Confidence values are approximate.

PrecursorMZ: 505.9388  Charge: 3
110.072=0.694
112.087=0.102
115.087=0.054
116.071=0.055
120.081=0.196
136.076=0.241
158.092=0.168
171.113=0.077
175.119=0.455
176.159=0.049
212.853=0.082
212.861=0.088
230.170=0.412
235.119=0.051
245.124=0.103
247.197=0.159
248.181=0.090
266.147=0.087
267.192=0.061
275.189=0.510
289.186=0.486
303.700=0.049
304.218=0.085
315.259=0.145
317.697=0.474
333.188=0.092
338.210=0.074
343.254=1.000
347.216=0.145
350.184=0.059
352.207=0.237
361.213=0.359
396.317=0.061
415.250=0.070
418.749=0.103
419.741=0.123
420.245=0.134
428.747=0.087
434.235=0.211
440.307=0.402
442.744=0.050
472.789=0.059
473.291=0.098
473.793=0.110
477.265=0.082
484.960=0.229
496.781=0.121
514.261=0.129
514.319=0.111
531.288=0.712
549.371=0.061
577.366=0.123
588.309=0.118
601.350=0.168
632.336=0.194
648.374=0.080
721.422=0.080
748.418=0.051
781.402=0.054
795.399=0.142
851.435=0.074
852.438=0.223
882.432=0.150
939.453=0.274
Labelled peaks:
- 175.119: y1
- 333.188: y3
- 434.235: y4
- 531.288: y5
- 266.147: y5^2
- 632.336: y6
- 795.399: y7
- 882.432: y8
- 939.453: y9
- 343.254: b1
- 440.307: b2
- 577.366: b3
- 289.186: b3^2
- 317.697: b4^2
- 721.422: b5
- 361.213: b5^2
- 442.744: b6^2
- 158.092: y1-NH3
- 514.261: y5-NH3
- 352.207: b5-H2O^2
- 315.259: a1
- 549.371: a3
- 235.119: internal-PH
- 110.072: immonium H
- 112.087: immonium R-NH3
- 136.076: immonium Y
- 230.170: tag ion
What it could be:
  (tmt)-LPHGSYTPTGTR (prob. 0.99)
Mods: a TMT 6/10/11-plex tag on the N-terminus
Calculated monoisotopic mass: 1514.8044 Da
Explained intensity: 65%
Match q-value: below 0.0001
Observed mass: 1514.795 Da

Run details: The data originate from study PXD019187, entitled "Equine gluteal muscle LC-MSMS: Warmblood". Biological source: Equus caballus. Recorded for this sample: strain: Warmblood; material: gluteus medius muscle; mixed groups: myofibrillar myopathy and control horses in one TMT10 set; extract: RIPA buffer protein extract, tryptic peptides. The protein sample was treated with trypsin for digestion. Acquisition instrument: Q Exactive HF.